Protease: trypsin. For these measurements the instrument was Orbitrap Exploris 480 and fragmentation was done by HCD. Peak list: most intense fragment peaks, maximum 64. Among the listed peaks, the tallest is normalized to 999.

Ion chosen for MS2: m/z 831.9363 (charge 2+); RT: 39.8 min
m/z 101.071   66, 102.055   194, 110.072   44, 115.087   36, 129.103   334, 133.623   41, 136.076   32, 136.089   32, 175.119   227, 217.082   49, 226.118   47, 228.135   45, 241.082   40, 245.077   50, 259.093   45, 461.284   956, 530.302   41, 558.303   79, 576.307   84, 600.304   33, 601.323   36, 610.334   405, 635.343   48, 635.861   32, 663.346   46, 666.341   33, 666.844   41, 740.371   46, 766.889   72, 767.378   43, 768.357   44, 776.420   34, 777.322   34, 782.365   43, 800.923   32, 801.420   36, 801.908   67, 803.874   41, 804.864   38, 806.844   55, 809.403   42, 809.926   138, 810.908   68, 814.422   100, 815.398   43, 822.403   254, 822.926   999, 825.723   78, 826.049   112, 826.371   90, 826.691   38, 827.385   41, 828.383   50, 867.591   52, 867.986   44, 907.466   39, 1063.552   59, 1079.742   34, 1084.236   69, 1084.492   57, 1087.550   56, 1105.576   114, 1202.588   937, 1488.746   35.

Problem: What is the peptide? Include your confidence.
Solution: INTDRGVMLSDGKTR
Confidence in the match: 99%
Other contenders: none

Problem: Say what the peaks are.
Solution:
ion	m/z
y1	175.12
internal-TD	217.08
b2	228.14
y4	461.28
y5-H2O	558.30
y5	576.31
b5	600.30
y11-H2O++	601.32
y11++	610.33
y6	663.35
y14-NH3++	766.89
y7	776.42
p-H2O++	822.93
y8	907.47
y10	1063.55
b10	1087.55
b11	1202.59
b14	1488.75

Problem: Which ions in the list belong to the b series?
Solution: b2, b5, b10, b11 and b14.

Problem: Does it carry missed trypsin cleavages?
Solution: 2: after R5 and K13.

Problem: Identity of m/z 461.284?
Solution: The peak at m/z 461.284 is the ion y4, which here means the last 4 residues (GKTR), charge 1+.